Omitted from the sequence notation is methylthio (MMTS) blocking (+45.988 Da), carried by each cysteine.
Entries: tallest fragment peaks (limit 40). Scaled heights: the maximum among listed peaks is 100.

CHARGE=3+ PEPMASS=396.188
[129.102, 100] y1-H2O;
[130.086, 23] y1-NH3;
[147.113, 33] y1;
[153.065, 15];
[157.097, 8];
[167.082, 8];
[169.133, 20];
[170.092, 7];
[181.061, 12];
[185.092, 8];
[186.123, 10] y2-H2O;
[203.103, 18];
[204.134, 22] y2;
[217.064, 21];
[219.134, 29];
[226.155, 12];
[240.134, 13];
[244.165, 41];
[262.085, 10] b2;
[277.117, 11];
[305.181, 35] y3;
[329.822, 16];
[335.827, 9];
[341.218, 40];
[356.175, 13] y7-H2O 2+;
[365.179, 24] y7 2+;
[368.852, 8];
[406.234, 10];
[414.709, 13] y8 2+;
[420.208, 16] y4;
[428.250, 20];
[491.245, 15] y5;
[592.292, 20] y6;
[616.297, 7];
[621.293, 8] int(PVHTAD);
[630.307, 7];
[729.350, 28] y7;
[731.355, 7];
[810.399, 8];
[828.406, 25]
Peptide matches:
1. M[+15.9949]NPVHTADTGK, 0.99
PTMs: oxidation on M1; Elemental formula: C48H79N15O18S; Calculated monoisotopic mass: 1185.5448 Da; Neutral mass: 1185.542 Da; Order not fixed by the main ion series: M1-N2

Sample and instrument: The biological source of the sample is Marchantia polymorpha. The peptides come from proteins digested with trypsin. The mass spectrometer used was Orbitrap Exploris 480, with HCD as the fragmentation method.